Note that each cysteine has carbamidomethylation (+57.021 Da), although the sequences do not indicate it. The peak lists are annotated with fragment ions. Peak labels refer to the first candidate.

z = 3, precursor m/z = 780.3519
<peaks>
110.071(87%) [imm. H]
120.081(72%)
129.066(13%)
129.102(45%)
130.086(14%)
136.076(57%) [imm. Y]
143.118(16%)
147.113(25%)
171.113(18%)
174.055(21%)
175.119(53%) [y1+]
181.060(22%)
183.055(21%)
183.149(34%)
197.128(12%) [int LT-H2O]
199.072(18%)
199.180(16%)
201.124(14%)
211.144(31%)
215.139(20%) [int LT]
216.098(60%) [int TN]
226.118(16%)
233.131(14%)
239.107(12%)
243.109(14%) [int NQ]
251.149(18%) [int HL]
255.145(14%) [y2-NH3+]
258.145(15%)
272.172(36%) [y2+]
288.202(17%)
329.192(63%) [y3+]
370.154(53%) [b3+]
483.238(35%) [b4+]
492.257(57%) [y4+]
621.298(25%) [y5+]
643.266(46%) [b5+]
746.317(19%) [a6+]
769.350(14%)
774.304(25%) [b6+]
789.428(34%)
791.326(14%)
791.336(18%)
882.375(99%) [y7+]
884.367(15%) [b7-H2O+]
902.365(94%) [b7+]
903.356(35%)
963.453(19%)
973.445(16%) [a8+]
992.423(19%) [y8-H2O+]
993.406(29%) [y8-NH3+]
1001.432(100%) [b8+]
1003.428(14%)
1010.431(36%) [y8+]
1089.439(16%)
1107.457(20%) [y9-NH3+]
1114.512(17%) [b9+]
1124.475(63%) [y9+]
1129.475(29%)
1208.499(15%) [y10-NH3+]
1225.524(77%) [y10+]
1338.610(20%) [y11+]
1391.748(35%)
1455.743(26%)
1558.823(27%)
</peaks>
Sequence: TMHLCMQVLTNQTCEYGPR [99%]
PTMs: only the fixed ones
Monoisotopic mass: 2338.0327 Da
Precursor mass error: +0.5 ppm
Explained intensity: 64%
Bond coverage: 15 of 18
Neutral mass: 2338.034 Da
Stretches of unproven order: T1-H3, T13-C14

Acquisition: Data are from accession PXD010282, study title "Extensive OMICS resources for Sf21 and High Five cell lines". Species in the dataset: Spodoptera frugiperda and Trichoplusia ni. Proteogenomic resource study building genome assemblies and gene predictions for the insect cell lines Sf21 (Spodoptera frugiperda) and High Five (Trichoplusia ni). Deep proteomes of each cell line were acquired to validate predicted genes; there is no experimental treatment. Experimental condition: strain: Sf21; material: cells; extract: tryptic peptides, high pH reversed-phase prefractionated; method: MaxQuant Andromeda peak list, HCD FTMS. Protease used: trypsin. Processing: isotope clusters collapsed and converted to charge 1; other peaks left as measured.